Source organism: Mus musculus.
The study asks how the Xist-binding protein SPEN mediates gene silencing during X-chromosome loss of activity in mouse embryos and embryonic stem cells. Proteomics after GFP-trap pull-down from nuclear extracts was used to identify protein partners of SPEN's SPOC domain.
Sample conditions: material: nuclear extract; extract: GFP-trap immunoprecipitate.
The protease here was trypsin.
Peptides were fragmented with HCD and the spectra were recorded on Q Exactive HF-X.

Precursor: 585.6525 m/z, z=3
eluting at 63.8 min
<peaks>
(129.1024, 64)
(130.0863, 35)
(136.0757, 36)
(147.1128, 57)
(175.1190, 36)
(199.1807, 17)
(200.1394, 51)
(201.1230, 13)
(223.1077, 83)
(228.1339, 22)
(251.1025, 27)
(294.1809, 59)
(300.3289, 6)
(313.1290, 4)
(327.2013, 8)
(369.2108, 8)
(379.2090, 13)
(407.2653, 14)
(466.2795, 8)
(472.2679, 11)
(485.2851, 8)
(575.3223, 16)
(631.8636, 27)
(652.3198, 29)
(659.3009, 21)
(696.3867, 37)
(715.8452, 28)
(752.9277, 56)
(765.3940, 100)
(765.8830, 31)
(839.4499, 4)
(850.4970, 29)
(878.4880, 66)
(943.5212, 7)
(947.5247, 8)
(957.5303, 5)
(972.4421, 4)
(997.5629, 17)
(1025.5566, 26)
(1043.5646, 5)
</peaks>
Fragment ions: 175.12 = y1 | 466.28 = y3 | 575.32 = y9++ | 631.86 = y10++ | 696.39 = y11++ | 752.93 = y12++ | 251.10 = b2 | 223.11 = a2 | 136.08 = immonium Y
Possible identities:
* SYLEILAEVRDYKR (prob. 99%)
Mods: none
Formula: C79H127N21O24
Calculated mass: 1753.9363 Da
Intensity explained: 30%
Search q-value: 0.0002
From protein: U11/U12 small nuclear ribonucleoprotein 48 kDa protein (Snrnp48, Q9D361)
Measured neutral mass: 1753.936 Da
Order not fixed by the main ion series: S1-Y2, L6-D11, Y12-K13